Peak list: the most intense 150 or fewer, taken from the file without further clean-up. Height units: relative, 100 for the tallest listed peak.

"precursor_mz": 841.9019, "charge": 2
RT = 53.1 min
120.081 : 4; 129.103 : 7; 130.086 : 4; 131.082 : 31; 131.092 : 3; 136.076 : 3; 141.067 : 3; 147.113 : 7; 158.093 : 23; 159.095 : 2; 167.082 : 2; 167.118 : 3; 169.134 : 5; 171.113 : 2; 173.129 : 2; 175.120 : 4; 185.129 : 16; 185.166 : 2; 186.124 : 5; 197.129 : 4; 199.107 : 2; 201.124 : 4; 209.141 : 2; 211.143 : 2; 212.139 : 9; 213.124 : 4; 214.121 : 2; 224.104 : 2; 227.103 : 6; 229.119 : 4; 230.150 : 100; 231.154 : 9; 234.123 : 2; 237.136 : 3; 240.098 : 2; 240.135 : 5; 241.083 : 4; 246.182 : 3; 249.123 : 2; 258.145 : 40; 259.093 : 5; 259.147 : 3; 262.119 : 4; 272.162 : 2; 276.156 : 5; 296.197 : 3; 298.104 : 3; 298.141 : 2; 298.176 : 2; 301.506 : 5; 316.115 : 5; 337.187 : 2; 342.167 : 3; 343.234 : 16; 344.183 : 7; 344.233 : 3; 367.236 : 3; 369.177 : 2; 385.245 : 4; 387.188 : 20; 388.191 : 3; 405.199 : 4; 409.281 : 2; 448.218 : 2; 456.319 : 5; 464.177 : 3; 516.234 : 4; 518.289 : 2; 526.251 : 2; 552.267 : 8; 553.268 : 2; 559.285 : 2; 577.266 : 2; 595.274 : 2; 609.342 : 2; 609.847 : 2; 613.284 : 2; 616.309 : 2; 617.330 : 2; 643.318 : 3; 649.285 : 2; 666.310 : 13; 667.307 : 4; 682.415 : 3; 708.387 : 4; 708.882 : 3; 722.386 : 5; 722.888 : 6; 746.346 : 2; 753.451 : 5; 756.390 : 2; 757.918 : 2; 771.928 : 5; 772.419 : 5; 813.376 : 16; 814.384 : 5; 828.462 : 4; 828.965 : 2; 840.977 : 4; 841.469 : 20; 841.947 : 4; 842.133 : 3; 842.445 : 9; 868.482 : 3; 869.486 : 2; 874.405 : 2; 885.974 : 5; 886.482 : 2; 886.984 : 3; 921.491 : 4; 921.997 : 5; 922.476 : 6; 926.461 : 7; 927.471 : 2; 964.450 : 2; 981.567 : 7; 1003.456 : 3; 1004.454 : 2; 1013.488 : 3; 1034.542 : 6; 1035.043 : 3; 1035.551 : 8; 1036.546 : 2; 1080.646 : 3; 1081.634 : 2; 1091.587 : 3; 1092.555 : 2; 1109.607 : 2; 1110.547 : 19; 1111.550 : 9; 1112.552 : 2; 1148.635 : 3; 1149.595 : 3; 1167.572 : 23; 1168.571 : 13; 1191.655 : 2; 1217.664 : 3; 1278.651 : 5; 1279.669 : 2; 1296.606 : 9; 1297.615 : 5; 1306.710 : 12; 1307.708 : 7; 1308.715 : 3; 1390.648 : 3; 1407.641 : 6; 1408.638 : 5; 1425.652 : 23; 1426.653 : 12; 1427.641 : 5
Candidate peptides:
- (cam)-TVEEGPSLFNFEEK: likely
What each peak is:
a2+	230.150
b2+	258.145
a1+	131.082
y12+	1425.652
y10+	1167.572
b3+	387.188
y9+	1110.547
y6+	813.376
y5+	666.310
y10+ isotope	1168.571
y12+ isotope	1426.653
a2+ isotope	231.154
y9+ isotope	1111.550
y11+	1296.606
y4+	552.267
y1+	147.113
y7+	926.461
y1-H2O+	129.103
b12+	1407.641
b12+ isotope	1408.638
internal EE	259.093
internal EEG	316.115
y2+	276.156
y11+ isotope	1297.615
y6+ isotope	814.384
b2-H2O+	240.135
y1-NH3+	130.086
internal SL	201.124
internal VE	229.119
b4+	516.234
y3+	405.199
immonium F	120.081
internal EE-H2O	241.083
internal FN	262.119
b2+ isotope	259.147
internal EEG-H2O	298.104
b3+ isotope	388.191
y8+	1013.488
b3-H2O+	369.177
y9+ 2nd isotope	1112.552
internal SL-CO	173.129
internal FN-CO	234.123
y4+ isotope	553.268
y5-NH3+	649.285
internal PSL	298.176
internal PSLFN	559.285
y7+ isotope	927.471

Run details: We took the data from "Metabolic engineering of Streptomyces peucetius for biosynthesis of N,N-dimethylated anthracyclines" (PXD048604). The sample material stems from Streptomyces peucetius subsp. caesius. Digestion of the proteins employed trypsin. MS/MS on Q Exactive HF, fragmentation by HCD.